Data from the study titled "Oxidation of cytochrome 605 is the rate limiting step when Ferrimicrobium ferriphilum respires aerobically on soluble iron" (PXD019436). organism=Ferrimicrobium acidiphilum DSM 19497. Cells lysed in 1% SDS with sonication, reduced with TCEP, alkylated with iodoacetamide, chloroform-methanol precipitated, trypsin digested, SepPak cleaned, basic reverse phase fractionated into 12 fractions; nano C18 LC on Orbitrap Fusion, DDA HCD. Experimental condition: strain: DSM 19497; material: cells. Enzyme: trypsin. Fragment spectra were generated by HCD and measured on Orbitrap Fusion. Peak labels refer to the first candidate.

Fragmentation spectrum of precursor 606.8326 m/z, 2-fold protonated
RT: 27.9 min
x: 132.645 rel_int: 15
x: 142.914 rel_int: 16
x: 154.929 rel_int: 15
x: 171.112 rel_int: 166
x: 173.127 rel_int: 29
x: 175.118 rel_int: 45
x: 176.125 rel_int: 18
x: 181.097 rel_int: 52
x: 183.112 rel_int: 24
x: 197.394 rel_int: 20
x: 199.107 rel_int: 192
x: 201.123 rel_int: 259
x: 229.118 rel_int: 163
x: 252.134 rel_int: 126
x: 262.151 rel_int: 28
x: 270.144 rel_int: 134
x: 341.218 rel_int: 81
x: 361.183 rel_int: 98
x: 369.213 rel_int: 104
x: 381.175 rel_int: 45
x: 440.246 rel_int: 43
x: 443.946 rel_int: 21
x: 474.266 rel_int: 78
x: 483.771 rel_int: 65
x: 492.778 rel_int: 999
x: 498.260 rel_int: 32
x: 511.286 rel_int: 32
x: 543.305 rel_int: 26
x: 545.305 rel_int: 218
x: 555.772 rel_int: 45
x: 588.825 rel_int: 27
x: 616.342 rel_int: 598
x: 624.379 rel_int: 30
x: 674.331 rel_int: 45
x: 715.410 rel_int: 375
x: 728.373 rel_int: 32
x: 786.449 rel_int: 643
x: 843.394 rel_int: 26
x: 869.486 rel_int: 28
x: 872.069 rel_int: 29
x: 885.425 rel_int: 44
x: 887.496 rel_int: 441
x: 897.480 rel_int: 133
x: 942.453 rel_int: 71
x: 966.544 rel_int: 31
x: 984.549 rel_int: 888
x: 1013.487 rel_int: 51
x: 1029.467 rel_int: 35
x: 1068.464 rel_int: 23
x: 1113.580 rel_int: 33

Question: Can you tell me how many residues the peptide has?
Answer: It has 12 residues.

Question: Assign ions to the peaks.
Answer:
175.12: y1 +R
361.18: y3 +GE
474.27: y4 +L
545.31: y5 +A
616.34: y6 +A
715.41: y7 +V
786.45: y8 +A
887.50: y9 +T
984.55: y10 +P
492.78: y10^2+
1113.58: y11 +E
229.12: b2 +VE
498.26: b5 +PTA
869.49: y9-18
966.54: y10-18
483.77: y10-18^2+
201.12: a2
171.11: internal AV
181.10: internal PT-18
199.11: internal PT
252.13: internal PTA-18
270.14: internal PTA
369.21: internal PTAV
511.29: internal PTAVAA

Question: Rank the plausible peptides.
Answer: VEPTAVAALGER
How sure: confident, 99%

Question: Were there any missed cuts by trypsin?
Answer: The peptide contains none.

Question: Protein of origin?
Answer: methionyl-tRNA formyltransferase (fmt, A0A0D8FVR1), residues 43 to 54.

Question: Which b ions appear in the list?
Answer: b2 and b5.

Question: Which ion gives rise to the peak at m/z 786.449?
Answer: Peak at m/z 786.449, assigned y8: the last 8 residues (AVAALGER), charge 1+.